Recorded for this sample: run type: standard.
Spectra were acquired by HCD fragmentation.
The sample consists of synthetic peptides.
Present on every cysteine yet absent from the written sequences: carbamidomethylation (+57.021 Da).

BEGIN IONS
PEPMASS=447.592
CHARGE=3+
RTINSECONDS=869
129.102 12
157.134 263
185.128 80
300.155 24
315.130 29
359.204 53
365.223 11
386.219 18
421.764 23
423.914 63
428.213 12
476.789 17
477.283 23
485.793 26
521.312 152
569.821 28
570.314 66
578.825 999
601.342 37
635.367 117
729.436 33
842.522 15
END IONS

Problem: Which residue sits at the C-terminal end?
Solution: R, arginine.

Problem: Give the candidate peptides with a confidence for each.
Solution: ALDAQIKNKPSR
ID confidence: 99%

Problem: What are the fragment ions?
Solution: [(157.134, "a2"), (185.128, "b2"), (300.155, "b3"), (315.130, "int. DAQ"), (359.204, "y3"), (365.223, "y6++"), (386.219, "y10+++"), (421.764, "y7++"), (423.914, "y11+++"), (428.213, "int. LDAQ"), (476.789, "y8-H2O++"), (477.283, "y8-NH3++"), (485.793, "y8++"), (521.312, "y9++"), (569.821, "y10-H2O++"), (570.314, "y10-NH3++"), (578.825, "y10++"), (601.342, "y5"), (635.367, "y11++"), (729.436, "y6"), (842.522, "y7")]